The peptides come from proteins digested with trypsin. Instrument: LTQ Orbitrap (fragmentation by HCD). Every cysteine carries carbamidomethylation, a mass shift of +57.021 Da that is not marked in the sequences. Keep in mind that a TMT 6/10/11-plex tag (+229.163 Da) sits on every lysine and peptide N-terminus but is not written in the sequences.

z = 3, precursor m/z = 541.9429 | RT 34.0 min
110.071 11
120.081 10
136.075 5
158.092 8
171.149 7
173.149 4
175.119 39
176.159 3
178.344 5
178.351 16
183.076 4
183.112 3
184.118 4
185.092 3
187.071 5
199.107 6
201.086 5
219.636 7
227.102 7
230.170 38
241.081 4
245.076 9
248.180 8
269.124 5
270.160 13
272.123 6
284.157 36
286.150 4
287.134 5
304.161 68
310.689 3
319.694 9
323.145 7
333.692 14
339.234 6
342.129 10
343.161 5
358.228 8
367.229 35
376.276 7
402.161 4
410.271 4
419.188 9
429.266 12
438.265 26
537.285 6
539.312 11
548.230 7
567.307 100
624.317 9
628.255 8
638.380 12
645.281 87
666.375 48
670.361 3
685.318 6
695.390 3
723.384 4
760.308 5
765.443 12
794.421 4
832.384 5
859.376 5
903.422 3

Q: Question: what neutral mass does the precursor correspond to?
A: 1622.807 Da, calculated as (m/z − 1.00728) × 3.

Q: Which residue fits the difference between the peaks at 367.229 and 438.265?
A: The residue matching the gap of 71.036 is alanine (A), residue mass 71.037.

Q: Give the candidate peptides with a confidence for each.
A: HAEVVVDPEDER
Assignment confidence: 99%

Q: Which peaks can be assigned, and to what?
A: H immonium = 110.071 | y1-NH3 = 158.092 | y1 = 175.119 | int AE-H2O = 183.076 | b1^2+ = 184.118 | int PE-CO = 199.107 | int AE = 201.086 | b2^2+ = 219.636 | int PE = 227.102 | cleaved tag = 230.170 | int ED = 245.076 | b3^2+ = 284.157 | y2-H2O = 286.150 | y2-NH3 = 287.134 | y2 = 304.161 | y5^2+ = 323.145 | b4^2+ = 333.692 | a1 = 339.234 | int DPE = 342.129 | b1 = 367.229 | y3-NH3 = 402.161 | a2 = 410.271 | y3 = 419.188 | b2 = 438.265 | a3 = 539.312 | y4 = 548.230 | b3 = 567.307 | y5-NH3 = 628.255 | a4 = 638.380 | y5 = 645.281 | b4 = 666.375 | y6 = 760.308 | b5 = 765.443 | y7 = 859.376

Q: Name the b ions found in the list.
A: b1, b2, b3, b4 and b5.

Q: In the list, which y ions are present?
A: y1, y2, y3, y4, y5, y6 and y7.

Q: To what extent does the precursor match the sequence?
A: The deviation from the calculated m/z of 541.9440 is -2.1 ppm.

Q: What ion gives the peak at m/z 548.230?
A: Identity of m/z 548.230: y4 - the last 4 residues (EDER), charge 1+.